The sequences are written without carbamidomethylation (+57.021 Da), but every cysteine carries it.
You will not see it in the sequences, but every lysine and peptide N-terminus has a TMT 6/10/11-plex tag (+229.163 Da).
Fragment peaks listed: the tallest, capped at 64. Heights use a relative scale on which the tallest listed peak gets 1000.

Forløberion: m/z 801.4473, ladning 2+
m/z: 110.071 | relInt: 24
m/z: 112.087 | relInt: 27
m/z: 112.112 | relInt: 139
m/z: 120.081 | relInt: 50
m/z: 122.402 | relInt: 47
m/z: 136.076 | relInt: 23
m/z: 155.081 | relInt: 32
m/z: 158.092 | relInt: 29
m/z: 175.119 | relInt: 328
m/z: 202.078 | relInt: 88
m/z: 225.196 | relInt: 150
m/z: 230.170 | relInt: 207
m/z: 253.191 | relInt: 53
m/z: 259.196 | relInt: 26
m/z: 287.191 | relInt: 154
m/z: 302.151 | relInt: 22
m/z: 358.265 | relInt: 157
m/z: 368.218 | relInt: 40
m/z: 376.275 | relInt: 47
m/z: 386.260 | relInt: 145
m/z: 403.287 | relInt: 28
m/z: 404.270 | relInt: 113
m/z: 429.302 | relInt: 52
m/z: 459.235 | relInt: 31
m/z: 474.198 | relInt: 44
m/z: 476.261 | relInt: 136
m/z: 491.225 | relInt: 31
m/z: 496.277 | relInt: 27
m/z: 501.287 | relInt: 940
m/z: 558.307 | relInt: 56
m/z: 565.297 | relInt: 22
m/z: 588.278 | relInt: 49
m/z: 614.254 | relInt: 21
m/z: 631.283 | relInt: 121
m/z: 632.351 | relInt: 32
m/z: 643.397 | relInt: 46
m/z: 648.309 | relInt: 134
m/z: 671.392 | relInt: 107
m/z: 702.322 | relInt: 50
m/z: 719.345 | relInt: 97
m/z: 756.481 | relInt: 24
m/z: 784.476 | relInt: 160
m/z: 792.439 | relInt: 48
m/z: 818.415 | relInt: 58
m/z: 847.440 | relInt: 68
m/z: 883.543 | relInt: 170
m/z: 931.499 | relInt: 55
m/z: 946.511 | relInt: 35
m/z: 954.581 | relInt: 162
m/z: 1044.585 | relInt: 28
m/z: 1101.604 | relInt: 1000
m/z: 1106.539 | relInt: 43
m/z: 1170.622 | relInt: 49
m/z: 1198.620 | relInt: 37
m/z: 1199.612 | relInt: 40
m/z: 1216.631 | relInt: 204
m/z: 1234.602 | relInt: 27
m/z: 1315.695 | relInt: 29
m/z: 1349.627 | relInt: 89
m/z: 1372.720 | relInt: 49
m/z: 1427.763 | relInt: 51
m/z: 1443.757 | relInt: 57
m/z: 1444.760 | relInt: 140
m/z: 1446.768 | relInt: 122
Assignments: 175.119: y(1), 648.309: y(6), 719.345: y(7), 818.415: y(8), 931.499: y(9), 1044.585: y(10), 1101.604: y(11), 1216.631: y(12), 1315.695: y(13), 287.191: b(1), 386.260: b(2), 501.287: b(3), 558.307: b(4), 671.392: b(5), 784.476: b(6), 883.543: b(7), 954.581: b(8), 1427.763: b(13), 158.092: y(1)-NH3, 631.283: y(6)-NH3, 702.322: y(7)-NH3, 1198.620: y(12)-H2O, 1199.612: y(12)-NH3, 259.196: a(1), 358.265: a(2), 643.397: a(5), 756.481: a(6), 792.439: precursor-H2O++, 155.081: PG internal, 302.151: PGF internal, 474.198: PGFGD internal, 112.087: R-NH3 immonium, 120.081: F immonium, 230.170: whole tag
Putative peptide: GVN[Deamidated]GILVAPGFGDR
Certainty: 99%
Lower-ranked matches: none in contention
PTMs: deamidation on N3
Monoisotopic mass: 1600.8776 Da
Precursor error: +1.5 ppm
Intensity explained: 73%
Cleavages seen: 9 of 13

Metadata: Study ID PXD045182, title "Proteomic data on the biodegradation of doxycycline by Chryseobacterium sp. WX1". Source organism: Chryseobacterium sp. P567. Conditions of this sample: strain: WX1; material: cells; time: 24 h; medium: doxycycline degradation medium. Proteins were cut into peptides with trypsin. The measurements used Orbitrap Exploris 480 as the mass spectrometer and HCD for fragmentation.